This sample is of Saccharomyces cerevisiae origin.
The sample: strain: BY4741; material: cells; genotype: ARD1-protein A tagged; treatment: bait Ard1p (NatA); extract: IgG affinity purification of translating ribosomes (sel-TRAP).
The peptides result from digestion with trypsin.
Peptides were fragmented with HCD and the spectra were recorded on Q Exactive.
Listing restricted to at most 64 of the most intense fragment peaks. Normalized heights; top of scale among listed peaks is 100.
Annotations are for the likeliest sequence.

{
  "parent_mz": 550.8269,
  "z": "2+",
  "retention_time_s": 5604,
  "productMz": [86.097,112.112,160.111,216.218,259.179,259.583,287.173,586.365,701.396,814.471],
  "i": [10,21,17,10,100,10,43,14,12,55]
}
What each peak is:
701.396: y6
814.471: y7
287.173: b3
259.179: a3
86.097: immonium L/I
Suggested sequence: AKSLVEQVAR [possible, 60%]; else another sequence or form [possible, 40%]
Observed mass: 1099.639 Da